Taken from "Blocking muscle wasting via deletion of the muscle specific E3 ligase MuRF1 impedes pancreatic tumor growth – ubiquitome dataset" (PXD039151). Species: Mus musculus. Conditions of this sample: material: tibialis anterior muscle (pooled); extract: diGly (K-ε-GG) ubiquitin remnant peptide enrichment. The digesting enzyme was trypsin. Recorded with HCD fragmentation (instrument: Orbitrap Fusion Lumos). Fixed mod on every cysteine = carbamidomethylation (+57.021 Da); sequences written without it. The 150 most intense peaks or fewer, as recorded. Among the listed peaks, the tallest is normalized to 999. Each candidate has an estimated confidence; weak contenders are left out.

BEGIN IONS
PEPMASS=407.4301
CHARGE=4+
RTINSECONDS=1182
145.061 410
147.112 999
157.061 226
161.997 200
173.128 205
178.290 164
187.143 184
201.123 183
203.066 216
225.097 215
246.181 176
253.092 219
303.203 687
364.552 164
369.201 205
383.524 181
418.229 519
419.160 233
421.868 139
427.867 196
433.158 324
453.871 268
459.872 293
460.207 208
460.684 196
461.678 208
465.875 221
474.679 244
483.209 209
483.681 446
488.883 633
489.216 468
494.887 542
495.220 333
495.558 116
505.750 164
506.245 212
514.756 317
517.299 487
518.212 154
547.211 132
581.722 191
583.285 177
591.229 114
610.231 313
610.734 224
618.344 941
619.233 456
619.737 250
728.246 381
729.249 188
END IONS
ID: GSSDDHGSEHTVDGVK
Conf.: 99%
Modifications: none | Chemical formula: C64H99N21O29 | Error: -0.3 ppm | Backbone bonds with an ion: 10 of 15 | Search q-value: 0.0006 | From protein: Carbonic anhydrase 3 (Ca3, P16015) | Termini: one end was not made by the enzyme | Residues whose order the peaks leave open: G1-S2, G7-H10
Fragment assignments: 145.061 (b(2)); 147.112 (y(1)); 173.128 (TV-CO internal); 201.123 (TV internal); 203.066 (SD internal); 225.097 (DH-CO internal); 246.181 (y(2)); 253.092 (DH internal); 303.203 (y(3)); 369.201 (y(7)-H2O²⁺); 418.229 (y(4)); 465.875 (y(13)³⁺); 494.887 (y(14)³⁺); 495.220 (y(14)³⁺+i); 495.558 (y(14)³⁺+2i); 505.750 (y(10)-H2O²⁺); 506.245 (y(10)-NH3²⁺); 514.756 (y(10)²⁺); 517.299 (y(5)); 583.285 (y(11)²⁺); 618.344 (y(6))